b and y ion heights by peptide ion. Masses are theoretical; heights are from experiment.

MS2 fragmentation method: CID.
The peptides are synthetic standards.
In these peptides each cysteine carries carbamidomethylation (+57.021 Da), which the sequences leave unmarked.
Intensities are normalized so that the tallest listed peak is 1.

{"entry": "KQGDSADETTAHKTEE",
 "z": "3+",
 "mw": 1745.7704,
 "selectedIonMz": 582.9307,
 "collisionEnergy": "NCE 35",
 "MZ": [257.161, 258.624, 277.103, 314.182, 322.156, 351.656, 357.674, 378.151, 408.198, 416.178, 429.209, 458.722, 466.701, 506.246, 516.241, 517.225, 523.243, 552.744, 587.278, 616.276, 621.273, 643.305, 659.792, 685.321, 702.305, 714.342, 717.305, 735.845, 745.816, 800.366, 809.845, 815.389, 831.348, 916.437, 932.396, 1033.443, 1045.480, 1104.480, 1160.507],
 "intensity": [0.03, 0.08, 0.03, 0.03, 0.12, 0.01, 0.12, 0.07, 0.19, 0.06, 0.12, 0.40, 0.07, 0.38, 0.03, 0.29, 0.67, 0.12, 0.07, 0.04, 0.17, 0.54, 0.25, 0.25, 0.44, 0.43, 0.11, 0.31, 1.00, 0.65, 0.94, 0.32, 0.25, 0.10, 0.07, 0.04, 0.04, 0.06, 0.03],
 "annotation": ["b2", "b5^2", "y2", "b3", "y5^2", "b7^2", "y6^2", "y3", "y7^2", "b8^2", "b4", "y8^2", "b9^2", "y4", "b5", "b10^2", "y9^2", "b11^2", "b6", "y11^2", "b12^2", "y5", "y12^2", "b13^2", "b7", "y6", "y13^2", "b14^2", "y14^2", "b15^2", "y15^2", "y7", "b8", "y8", "b9", "b10", "y9", "b11", "y10"]}

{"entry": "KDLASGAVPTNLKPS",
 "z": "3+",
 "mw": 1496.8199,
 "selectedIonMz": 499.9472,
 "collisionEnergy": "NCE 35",
 "MZ": [203.103, 322.174, 331.198, 371.708, 378.716, 420.235, 428.250, 444.282, 470.759, 527.780, 558.325, 572.304, 584.322, 643.341, 648.370, 659.372, 696.896, 742.409, 756.425],
 "intensity": [0.07, 0.06, 0.04, 0.29, 0.99, 0.03, 0.05, 0.02, 0.05, 0.02, 0.04, 0.02, 0.09, 0.44, 0.17, 0.03, 0.02, 1.00, 0.50],
 "annotation": ["y2", "b7^2", "y3", "b8^2", "y7^2", "b9^2", "b4", "y4", "b10^2", "b11^2", "y5", "b6", "b12^2", "b7", "b13^2", "y6", "b14^2", "b8", "y7"]}

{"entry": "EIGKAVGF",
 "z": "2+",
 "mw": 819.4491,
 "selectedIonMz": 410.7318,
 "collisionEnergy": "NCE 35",
 "MZ": [166.086, 223.108, 243.134, 289.668, 322.176, 328.192, 393.213, 521.308, 578.330, 598.356, 655.377],
 "intensity": [0.24, 1.00, 0.04, 0.03, 0.09, 0.03, 0.63, 0.03, 0.41, 0.01, 0.03],
 "annotation": ["y1", "y2", "b2", "y6^2", "y3", "b7^2", "y4", "y5", "y6", "b6", "b7"]}

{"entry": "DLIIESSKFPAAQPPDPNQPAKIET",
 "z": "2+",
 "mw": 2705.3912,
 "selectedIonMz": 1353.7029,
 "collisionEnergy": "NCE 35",
 "MZ": [490.287, 561.324, 584.329, 636.845, 653.836, 658.377, 671.361, 749.401, 758.393, 886.488, 900.479, 997.531, 1018.526, 1033.556, 1062.042, 1112.558, 1126.563, 1130.609, 1173.110, 1183.105, 1201.646, 1209.611, 1229.652, 1272.683, 1294.174, 1296.189, 1306.664, 1400.742, 1434.722, 1497.795, 1505.759, 1576.797, 1594.848, 1673.849, 1709.875, 1820.918, 1949.013],
 "intensity": [0.01, 0.01, 0.03, 0.04, 0.01, 0.10, 0.03, 0.06, 0.02, 0.03, 0.01, 1.00, 0.02, 0.28, 0.02, 0.04, 0.04, 0.01, 0.01, 0.04, 0.03, 0.03, 0.07, 0.05, 0.09, 0.08, 0.71, 0.23, 0.01, 0.01, 0.04, 0.02, 0.01, 0.34, 0.55, 0.12, 0.01],
 "annotation": ["y4", "y5", "b5", "b12^2", "y12^2", "y6", "b6", "b14^2", "b7", "b8", "y8", "y9", "y19^2", "b9", "y20^2", "y10", "y21^2", "b10", "b22^2", "y22^2", "b11", "y11", "b23^2", "b12", "b24^2", "y24^2", "y12", "b13", "y13", "b14", "y14", "y15", "b15", "y16", "b16", "y17", "y18"]}

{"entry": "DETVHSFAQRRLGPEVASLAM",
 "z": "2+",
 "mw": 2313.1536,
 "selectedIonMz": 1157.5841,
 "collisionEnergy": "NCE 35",
 "MZ": [582.252, 669.284, 797.908, 817.412, 823.446, 862.429, 866.962, 887.389, 911.963, 935.491, 947.482, 985.025, 987.518, 990.998, 1015.448, 1035.549, 1047.540, 1083.059, 1100.071, 1143.619, 1171.549, 1327.650],
 "intensity": [0.02, 0.02, 0.03, 0.01, 0.01, 0.10, 0.02, 0.02, 0.01, 0.03, 0.02, 0.02, 0.01, 0.02, 0.02, 0.25, 0.03, 0.09, 1.00, 0.04, 0.02, 0.02],
 "annotation": ["b5", "b6", "b14^2", "y8", "y15^2", "b15^2", "y16^2", "b8", "b16^2", "y17^2", "b17^2", "y18^2", "y10", "b18^2", "b9", "y19^2", "b19^2", "b20^2", "y20^2", "y11", "b10", "b11"]}